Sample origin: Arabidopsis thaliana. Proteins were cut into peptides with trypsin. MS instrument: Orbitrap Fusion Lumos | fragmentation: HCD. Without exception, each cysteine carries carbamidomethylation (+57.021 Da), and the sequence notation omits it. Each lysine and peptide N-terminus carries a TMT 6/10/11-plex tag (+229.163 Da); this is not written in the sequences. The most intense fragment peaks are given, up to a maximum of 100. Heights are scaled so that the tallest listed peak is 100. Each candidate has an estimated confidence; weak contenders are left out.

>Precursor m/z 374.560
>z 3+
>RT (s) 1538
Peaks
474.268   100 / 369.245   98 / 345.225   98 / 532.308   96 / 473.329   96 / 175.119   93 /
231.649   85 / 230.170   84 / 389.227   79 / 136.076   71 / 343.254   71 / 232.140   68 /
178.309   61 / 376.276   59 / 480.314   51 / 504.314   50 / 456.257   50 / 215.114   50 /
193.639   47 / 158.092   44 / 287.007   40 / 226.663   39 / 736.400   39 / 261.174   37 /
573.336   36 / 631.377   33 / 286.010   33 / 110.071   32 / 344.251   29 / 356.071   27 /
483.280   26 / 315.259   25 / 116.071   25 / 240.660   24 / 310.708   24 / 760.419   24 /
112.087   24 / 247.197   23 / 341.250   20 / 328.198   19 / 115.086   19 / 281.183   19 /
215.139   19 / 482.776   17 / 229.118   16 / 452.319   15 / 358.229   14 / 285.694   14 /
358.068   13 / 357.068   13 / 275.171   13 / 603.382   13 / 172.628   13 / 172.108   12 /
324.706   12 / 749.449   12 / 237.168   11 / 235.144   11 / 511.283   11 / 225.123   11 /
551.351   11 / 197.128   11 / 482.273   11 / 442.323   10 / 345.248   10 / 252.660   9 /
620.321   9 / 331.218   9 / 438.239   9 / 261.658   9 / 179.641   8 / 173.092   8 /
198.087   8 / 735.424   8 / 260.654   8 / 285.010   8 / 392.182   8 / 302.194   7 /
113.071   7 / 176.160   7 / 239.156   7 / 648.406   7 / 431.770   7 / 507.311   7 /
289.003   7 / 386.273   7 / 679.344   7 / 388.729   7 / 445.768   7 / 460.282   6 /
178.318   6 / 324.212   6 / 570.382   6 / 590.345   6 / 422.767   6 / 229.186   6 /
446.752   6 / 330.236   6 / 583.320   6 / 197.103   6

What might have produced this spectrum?
RYVEIGR
Chance of being right: 99%

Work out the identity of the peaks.
- 474.268: y4+
- 345.225: y3+
- 532.308: b2-NH3+
- 175.119: y1+
- 230.170: cleaved tag
- 389.227: b4++
- 136.076: immonium Y
- 232.140: y2+
- 456.257: y4-H2O+
- 215.114: y2-NH3+
- 193.639: b1++
- 158.092: y1-NH3+
- 736.400: y6+
- 573.336: y5+
- 631.377: b3-NH3+
- 760.419: b4-NH3+
- 112.087: immonium R-NH3
- 328.198: y3-NH3+
- 275.171: b2++
- 324.706: b3++
- 392.182: YVE internal
- 648.406: b3+
- 386.273: b1+
- 445.768: b5++

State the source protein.
Large ribosomal subunit protein eL14y (RPL14B, Q9T043), residues 5 to 11 (shared; other genes: 1).

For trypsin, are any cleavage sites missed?
The missed-cleavage count is 1, with no cut after R1.